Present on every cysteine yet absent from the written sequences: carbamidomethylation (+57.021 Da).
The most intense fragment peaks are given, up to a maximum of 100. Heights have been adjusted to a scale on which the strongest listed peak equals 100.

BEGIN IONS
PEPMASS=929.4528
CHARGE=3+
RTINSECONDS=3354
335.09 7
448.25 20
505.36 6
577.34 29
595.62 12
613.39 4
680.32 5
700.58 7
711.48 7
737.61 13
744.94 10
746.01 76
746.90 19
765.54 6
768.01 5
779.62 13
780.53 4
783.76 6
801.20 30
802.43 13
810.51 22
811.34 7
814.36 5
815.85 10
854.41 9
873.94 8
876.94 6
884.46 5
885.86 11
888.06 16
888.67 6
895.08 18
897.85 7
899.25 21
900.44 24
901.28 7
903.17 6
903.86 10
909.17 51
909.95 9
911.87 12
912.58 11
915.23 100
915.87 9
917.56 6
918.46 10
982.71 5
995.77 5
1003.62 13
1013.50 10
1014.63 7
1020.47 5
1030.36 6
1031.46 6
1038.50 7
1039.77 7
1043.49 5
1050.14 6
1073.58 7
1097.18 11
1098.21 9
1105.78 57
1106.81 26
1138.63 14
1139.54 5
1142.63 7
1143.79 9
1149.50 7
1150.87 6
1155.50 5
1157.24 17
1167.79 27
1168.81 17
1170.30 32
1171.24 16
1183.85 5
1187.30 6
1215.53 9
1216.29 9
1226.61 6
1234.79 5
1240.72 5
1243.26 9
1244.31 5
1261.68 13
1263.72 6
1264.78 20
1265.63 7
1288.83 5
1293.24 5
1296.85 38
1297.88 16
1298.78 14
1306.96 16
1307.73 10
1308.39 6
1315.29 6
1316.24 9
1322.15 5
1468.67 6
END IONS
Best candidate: LQVVDRLTLEEPTQECYLELCR, carrying a sodium ion in place of a proton (+21.982 Da) at an undetermined site
Conf.: 0.40
Other possibilities: something unlisted 0.60
Fragment annotation:
335.09 y_2
448.25 y_3
577.34 y_4
711.48 b_6
744.94 y_17+++
746.01 y_11++
810.51 y_12++
1013.50 y_7
1014.63 y_7 iso1
1105.78 b_18++
1167.79 b_10
1168.81 b_10 iso1
1170.30 b_19++
1296.85 b_11
1297.88 b_11 iso1
1306.96 b_21++

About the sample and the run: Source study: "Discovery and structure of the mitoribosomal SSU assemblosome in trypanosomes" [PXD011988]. The analysed material came from Trypanosoma brucei brucei TREU927. Protease: trypsin. The spectra were recorded on LTQ Orbitrap Elite. The fragment scans are low resolution (about ±0.5 m/z).